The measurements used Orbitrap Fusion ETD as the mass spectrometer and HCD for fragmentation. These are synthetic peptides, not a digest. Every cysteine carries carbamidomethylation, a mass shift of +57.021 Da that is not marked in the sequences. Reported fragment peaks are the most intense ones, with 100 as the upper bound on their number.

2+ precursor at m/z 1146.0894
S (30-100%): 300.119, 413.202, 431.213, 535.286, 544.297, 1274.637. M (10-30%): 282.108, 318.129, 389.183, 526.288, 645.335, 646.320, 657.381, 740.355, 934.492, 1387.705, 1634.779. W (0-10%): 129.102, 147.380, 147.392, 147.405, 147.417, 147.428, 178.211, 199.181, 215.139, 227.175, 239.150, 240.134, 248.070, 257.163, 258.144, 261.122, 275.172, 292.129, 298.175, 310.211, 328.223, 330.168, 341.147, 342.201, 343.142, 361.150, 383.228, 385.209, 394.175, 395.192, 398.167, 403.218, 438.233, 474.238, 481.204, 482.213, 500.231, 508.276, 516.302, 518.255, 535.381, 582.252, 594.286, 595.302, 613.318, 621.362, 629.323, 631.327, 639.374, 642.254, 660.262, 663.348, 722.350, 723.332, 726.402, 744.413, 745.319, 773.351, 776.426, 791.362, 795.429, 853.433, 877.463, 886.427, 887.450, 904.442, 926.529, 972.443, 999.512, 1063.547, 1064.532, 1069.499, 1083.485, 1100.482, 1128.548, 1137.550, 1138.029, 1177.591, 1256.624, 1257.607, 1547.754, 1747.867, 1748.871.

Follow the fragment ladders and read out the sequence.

The 2+ precursor at m/z 1146.0894 corresponds to a neutral mass of 2290.164 Da.

y ladder as read from the C-terminus, with water plus a proton (19.018) as the base:
y2 275.172: +256.154 = possibly K + Q (order not shown)
y3 438.233: +163.061 = Y
y4 535.286: +97.053 = P
y5 663.348: +128.062 = Q
y6 776.426: +113.078 = L/I
y8 934.492: +158.066 = possibly A + S, or G + T (order not shown)
y9 1063.547: +129.055 = E
y10 1177.591: +114.044 = N
y11 1274.637: +97.046 = P
y12 1387.705: +113.068 = L/I
y13 1547.754: +160.049 = C(+57.02)
y14 1634.779: +87.025 = S
y15 1747.867: +113.088 = L/I
How far from the last y ion to MH+? 543.30 = an open gap

b ions: N-terminus first, starting mass one proton (1.007):
b? 318.129: +317.122 = possibly M + W (order not shown)
b? 431.213: +113.084 = L/I
b? 544.297: +113.084 = L/I
b? 657.381: +113.084 = L/I
b? 744.413: +87.032 = S
b? 904.442: +160.029 = C(+57.02)

Putting the steps together: [317.122 Da]LLLSCLPNE[158.066 Da]LQPY[256.154 Da]. This is not a full sequence. L is written for L/I.

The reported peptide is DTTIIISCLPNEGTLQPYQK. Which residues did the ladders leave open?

The gap of 317.122 is DTT, calculated 317.122.
The gap of 158.066 is GT, calculated 158.069.
The gap of 256.154 is QK, calculated 256.154.
Its calculated mass is 2290.151 Da, and the precursor gives 2290.164.

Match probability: 0.99
Ions assigned: {"535.286": "y4", "1274.637": "y11", "413.202": "b4-H2O", "431.213": "b4", "300.119": "b3-H2O", "544.297": "b5", "318.129": "b3", "646.320": "y5-NH3", "526.288": "b5-H2O", "1634.779": "y14", "657.381": "b6", "934.492": "y8", "389.183": "int. QPY", "1387.705": "y12", "663.348": "y5", "275.172": "y2", "258.144": "y2-NH3", "639.374": "b6-H2O", "1257.607": "y11-NH3", "403.218": "a4", "341.147": "int. PNE", "1547.754": "y13", "776.426": "y6", "257.163": "y2-H2O", "886.427": "b8-H2O", "1748.871": "y15 isotope", "438.233": "y3", "726.402": "b7-H2O", "516.302": "a5", "227.175": "int. II", "1747.867": "y15", "1063.547": "y9", "518.255": "y4-NH3", "904.442": "b8", "261.122": "int. PY", "474.238": "int. IISC", "129.102": "y1-H2O", "744.413": "b7", "328.223": "int. TII", "1256.624": "y11-H2O", "1177.591": "y10", "292.129": "int. YQ", "1064.532": "y9 isotope", "398.167": "int. PNEG", "215.139": "int. TI", "343.142": "int. ISC-H2O", "999.512": "b9-H2O", "199.181": "int. II-CO", "361.150": "int. ISC", "248.070": "int. SC", "310.211": "int. TII-H2O"}